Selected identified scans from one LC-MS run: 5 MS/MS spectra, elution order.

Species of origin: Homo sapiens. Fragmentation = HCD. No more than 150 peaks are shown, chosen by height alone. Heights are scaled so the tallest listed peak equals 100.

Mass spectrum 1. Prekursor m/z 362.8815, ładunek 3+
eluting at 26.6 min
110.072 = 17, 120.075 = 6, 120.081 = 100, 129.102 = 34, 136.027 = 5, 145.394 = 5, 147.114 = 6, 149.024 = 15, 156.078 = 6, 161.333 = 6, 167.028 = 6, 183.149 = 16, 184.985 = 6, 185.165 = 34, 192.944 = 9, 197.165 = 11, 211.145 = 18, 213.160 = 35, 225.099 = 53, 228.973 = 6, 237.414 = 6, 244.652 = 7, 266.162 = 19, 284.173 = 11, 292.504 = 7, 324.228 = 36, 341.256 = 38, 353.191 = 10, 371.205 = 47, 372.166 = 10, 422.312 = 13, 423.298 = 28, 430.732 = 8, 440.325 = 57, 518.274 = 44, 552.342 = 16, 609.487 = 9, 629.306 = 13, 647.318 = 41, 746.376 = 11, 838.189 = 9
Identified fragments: y1+ (147.11); y2+ (284.17); y3+ (371.21); y4+ (518.27); y5+ (647.32); b3+ (341.26); b4+ (440.33); y1-H2O+ (129.10); y2-H2O+ (266.16); y3-H2O+ (353.19); y5-H2O+ (629.31); b2-NH3+ (211.15); b3-NH3+ (324.23); b4-H2O+ (422.31); b4-NH3+ (423.30); b5-NH3+ (552.34); internal VL-CO (185.17); internal VL (213.16); internal SH (225.10); internal FSH (372.17); immonium H (110.07); immonium F (120.08)
Leading candidate: KVLVEFSHK
Match probability: 99%
Backbone bonds with an ion: 6 of 8

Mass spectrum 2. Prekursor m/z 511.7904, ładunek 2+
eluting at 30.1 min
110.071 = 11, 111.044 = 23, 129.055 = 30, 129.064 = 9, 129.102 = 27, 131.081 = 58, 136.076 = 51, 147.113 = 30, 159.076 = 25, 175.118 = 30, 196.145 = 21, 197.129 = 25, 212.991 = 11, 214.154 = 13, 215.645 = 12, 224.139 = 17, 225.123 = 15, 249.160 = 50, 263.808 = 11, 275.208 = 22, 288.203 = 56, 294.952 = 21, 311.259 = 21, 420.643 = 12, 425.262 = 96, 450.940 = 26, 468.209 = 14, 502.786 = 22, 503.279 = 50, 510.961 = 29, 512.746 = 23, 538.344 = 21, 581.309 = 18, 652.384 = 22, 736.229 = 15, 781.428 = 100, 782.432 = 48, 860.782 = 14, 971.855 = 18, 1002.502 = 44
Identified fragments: y1+ (175.12); y2+ (288.20); y3+ (425.26); y4+ (538.34); y5+ (652.38); y6+ (781.43); b2-H2O+ (224.14); b2-NH3+ (225.12); b4-NH3+ (468.21); a2+ (214.15); p-H2O++ (502.79); p-NH3++ (503.28); immonium H (110.07); y6+ isotope (782.43)
Leading candidate: QLENIHLR
Match probability: 99%
Backbone bonds with an ion: 6 of 7

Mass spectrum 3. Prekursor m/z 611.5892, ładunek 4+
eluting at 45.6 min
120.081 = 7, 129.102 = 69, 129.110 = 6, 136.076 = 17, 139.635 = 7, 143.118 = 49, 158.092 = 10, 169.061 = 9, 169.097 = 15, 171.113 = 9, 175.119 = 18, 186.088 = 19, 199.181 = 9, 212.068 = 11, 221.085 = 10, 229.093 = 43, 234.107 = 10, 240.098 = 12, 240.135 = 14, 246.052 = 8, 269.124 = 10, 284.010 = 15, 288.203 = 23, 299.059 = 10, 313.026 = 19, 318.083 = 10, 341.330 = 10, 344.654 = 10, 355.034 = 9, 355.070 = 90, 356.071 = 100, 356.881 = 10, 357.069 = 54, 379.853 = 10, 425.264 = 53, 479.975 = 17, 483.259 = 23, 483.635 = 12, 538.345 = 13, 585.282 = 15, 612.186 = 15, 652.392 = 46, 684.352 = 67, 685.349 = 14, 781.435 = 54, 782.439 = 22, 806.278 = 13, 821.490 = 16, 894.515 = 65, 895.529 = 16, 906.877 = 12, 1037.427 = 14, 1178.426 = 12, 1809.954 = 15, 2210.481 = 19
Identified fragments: y1+ (175.12); y2+ (288.20); y3+ (425.26); y4+ (538.35); y5+ (652.39); y6+ (781.44); y7+ (894.52); b2+ (171.11); b5+ (585.28); b6+ (684.35); y1-NH3+ (158.09); a2+ (143.12); internal PAA (240.14); immonium Y (136.08); b6+ isotope (685.35); y6+ isotope (782.44)
Leading candidate: AVYHNVKPAALQQQLENIHLR with an M+1 precursor
Match probability: 90%
Backbone bonds with an ion: 10 of 20

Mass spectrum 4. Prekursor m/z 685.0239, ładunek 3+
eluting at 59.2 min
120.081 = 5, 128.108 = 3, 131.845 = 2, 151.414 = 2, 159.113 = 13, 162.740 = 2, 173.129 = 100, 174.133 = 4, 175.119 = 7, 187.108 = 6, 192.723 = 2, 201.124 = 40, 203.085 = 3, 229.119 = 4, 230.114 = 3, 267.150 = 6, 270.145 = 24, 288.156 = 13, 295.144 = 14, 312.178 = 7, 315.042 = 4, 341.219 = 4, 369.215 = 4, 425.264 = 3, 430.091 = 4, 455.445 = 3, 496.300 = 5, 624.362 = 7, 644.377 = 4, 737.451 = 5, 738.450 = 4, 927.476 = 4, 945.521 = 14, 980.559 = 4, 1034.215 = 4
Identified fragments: y1+ (175.12); y2+ (312.18); y3+ (425.26); y4+ (496.30); y5+ (624.36); y6+ (737.45); b2+ (201.12); b3+ (288.16); b3-H2O+ (270.15); b4-H2O+ (369.22); a2+ (173.13); internal SV-CO (159.11); internal SV (187.11); internal TQ (230.11); a2+ isotope (174.13); y6+ isotope (738.45)
Leading candidate: SLSVTQEEAEELLQALHR
Match probability: 90%
Backbone bonds with an ion: 8 of 17

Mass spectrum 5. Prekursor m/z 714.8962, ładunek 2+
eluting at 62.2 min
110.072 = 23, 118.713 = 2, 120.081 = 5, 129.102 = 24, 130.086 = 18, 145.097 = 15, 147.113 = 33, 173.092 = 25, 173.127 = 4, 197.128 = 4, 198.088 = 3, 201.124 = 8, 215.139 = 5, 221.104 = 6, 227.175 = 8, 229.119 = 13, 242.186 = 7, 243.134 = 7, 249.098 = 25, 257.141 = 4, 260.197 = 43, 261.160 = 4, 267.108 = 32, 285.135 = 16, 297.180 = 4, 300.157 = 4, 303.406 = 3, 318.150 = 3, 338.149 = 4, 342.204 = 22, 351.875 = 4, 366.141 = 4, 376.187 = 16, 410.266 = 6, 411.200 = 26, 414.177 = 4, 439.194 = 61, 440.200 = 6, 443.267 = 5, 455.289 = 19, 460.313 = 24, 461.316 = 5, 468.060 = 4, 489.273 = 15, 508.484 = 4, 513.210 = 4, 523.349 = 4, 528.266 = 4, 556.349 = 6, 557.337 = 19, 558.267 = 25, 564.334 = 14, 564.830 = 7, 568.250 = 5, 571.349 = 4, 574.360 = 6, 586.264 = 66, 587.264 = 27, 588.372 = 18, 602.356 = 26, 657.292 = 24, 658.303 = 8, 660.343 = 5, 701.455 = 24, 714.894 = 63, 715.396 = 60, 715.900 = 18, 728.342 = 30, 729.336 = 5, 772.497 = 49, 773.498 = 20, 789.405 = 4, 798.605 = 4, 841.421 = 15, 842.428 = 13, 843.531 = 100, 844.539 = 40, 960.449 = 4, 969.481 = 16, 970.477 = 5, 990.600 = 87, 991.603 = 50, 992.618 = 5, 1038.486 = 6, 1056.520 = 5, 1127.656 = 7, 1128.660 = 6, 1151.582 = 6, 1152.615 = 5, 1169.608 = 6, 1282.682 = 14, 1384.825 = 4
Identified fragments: y1+ (147.11); y2+ (260.20); y4+ (460.31); y5+ (588.37); y6+ (701.46); y7+ (772.50); y8+ (843.53); y9+ (990.60); y10+ (1127.66); y10++ (564.33); b2+ (173.09); b4+ (439.19); b5+ (586.26); b6+ (657.29); b7+ (728.34); b8+ (841.42); b9+ (969.48); b10+ (1056.52); b11+ (1169.61); b12+ (1282.68); y1-H2O+ (129.10); y1-NH3+ (130.09); y2-H2O+ (242.19); y5-NH3+ (571.35); b5-H2O+ (568.25); b11-H2O+ (1151.58); a2+ (145.10); a4+ (411.20); a5+ (558.27); p++ (714.89); internal SL-CO (173.13); internal SL (201.12); internal LL (227.18); internal EH-H2O (249.10); internal HF-CO (257.14); internal EH (267.11); internal HF (285.14); internal AEH (338.15); internal EHF (414.18); immonium H (110.07); immonium F (120.08); b4+ isotope (440.20); y4+ isotope (461.32); b5+ isotope (587.26); p++ isotope (715.40); p++ 2nd isotope (715.90); y7+ isotope (773.50); b8+ isotope (842.43); y8+ isotope (844.54); b9+ isotope (970.48); y9+ isotope (991.60); y10+ isotope (1128.66)
Leading candidate: TAEHFAALQSLLK
Match probability: 99%
Backbone bonds with an ion: 11 of 12